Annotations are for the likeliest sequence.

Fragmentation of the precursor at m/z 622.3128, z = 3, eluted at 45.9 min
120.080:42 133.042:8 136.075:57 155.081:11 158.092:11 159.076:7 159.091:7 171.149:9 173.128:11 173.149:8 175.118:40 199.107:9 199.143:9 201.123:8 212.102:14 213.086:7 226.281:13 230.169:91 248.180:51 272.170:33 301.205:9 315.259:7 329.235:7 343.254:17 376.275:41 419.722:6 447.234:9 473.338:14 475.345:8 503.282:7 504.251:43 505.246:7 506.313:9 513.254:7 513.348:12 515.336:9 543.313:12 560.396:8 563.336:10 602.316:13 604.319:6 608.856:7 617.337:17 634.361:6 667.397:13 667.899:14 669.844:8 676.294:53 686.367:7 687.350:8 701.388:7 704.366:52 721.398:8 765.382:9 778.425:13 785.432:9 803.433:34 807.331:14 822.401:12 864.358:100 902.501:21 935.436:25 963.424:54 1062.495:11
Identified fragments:
ion	m/z
y1-NH3	158.092
y1	175.118
cleaved tag	230.169
y4	447.234
y5	504.251
y6	617.337
b4	676.294
y7	704.366
y8-H2O	785.432
y8	803.433
b5	807.331
b6	864.358
y9	902.501
a7	935.436
b7	963.424
b8	1062.495
Peptide: (tmt)-DSEDMGVVVSLGTGNR, probability 99%
Modifications: a TMT 6/10/11-plex tag on the N-terminus
Formula: C73[13C]4H130N21[15N]O29S
Error: -1.8 ppm
Bonds covered: 10 of 15
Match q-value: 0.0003
Source protein: Double-stranded RNA-specific adenosine deaminase (ADAR, P55265)
Organism: Homo sapiens
Observed mass: 1863.917 Da
Order not shown by the fragments: D1-D4, T13-N15

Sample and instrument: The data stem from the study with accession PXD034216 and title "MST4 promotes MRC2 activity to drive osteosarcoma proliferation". The material is from Homo sapiens. The sample: strain: SaOS-2; material: osteosarcoma cells; tmt mix: MST4 overexpression and empty vector control, three replicates each. Protease for the digest: trypsin. MS/MS on Orbitrap Fusion, fragmentation by HCD.